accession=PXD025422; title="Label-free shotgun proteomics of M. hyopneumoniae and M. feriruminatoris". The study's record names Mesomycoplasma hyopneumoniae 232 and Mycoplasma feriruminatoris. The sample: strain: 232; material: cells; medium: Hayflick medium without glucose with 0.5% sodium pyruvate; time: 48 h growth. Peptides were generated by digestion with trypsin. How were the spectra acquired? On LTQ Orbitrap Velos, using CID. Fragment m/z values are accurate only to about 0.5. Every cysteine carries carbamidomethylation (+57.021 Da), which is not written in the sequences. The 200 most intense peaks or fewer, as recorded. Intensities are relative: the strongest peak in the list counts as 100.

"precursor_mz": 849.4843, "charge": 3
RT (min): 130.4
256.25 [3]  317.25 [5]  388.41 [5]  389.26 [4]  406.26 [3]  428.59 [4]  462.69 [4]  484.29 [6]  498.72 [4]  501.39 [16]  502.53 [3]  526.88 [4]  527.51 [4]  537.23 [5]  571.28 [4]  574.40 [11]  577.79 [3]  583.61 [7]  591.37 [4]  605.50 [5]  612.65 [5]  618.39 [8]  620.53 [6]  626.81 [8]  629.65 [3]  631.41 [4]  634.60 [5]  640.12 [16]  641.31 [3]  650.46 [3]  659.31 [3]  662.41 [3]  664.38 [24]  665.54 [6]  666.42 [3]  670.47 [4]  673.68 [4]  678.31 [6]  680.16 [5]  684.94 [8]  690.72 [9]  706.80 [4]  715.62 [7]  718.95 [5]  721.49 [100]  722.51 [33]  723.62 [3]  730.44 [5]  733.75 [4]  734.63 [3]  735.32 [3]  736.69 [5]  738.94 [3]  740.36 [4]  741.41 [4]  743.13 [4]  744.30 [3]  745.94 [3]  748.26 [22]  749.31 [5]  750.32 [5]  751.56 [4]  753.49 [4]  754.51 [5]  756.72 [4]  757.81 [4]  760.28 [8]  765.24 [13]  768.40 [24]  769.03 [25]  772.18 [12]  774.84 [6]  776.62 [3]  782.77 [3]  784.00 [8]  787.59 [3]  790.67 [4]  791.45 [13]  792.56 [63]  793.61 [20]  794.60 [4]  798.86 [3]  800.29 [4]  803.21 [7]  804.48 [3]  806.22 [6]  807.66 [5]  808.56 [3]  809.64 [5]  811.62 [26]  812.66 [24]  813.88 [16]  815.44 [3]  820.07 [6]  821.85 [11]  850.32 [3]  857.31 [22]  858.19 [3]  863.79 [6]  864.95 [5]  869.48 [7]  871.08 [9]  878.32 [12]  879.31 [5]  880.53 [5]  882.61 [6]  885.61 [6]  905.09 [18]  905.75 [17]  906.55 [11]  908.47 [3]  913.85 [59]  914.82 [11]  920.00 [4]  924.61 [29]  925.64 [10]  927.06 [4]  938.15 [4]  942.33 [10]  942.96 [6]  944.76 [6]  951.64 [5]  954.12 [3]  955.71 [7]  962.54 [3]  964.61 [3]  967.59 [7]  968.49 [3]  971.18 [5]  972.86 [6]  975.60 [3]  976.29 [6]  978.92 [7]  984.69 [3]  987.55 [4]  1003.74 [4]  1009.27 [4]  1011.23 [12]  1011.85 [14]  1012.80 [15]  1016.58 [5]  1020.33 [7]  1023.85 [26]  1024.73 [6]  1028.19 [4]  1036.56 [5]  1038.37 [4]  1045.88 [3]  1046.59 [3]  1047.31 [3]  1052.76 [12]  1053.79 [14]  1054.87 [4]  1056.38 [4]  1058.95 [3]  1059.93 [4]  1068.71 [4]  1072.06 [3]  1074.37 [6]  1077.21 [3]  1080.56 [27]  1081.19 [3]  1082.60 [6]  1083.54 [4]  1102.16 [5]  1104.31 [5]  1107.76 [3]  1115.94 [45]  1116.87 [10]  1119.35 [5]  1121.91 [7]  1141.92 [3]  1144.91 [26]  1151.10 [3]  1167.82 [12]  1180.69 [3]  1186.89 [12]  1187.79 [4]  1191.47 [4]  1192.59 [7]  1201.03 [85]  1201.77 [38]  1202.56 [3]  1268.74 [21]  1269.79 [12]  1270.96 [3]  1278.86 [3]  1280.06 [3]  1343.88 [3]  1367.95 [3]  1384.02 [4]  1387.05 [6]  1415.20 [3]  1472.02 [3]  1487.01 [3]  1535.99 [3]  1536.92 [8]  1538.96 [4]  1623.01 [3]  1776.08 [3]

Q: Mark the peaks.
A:
317.25,y3
501.39,y5
664.38,y6
721.49,y7
792.56,y8
905.75,y9
1052.76,y10
1167.82,y11
1268.74,y12
1367.95,y13
1535.99,y15
768.40,y15^2+
1623.01,y16
754.51,b8
811.62,b9
924.61,b10
1011.85,b11
1278.86,b14
640.12,b14^2+
690.72,b15^2+
748.26,b16^2+
821.85,b17^2+
878.32,b18^2+
913.85,b19^2+
942.33,b20^2+
1023.85,b21^2+
1115.94,b23^2+
1201.03,b25^2+
1186.89,y25-18^2+
1080.56,b22^2+ or a12
502.53,y5 13C
665.54,y6 13C
722.51,y7 13C
793.61,y8 13C
1269.79,y12 13C
1280.06,b14 13C

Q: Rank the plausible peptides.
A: RSAIVIGGGISPAVTDFIAGYLAGIK
Certainty: near certain, 99%

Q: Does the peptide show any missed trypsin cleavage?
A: 1; cleavage was missed after R1.

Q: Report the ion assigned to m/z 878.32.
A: You are looking at b18^2+ at m/z 878.32, which corresponds to the first 18 residues (RSAIVIGGGISPAVTDFI), charge 2+.

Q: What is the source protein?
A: ABC transporter substrate-binding protein PnrA-like domain-containing protein (mhp623, Q5ZZT4, Mesomycoplasma hyopneumoniae), residues 219 to 244.

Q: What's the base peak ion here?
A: m/z 721.49 is assigned as y7, that is, the last 7 residues (GYLAGIK), charge 1+.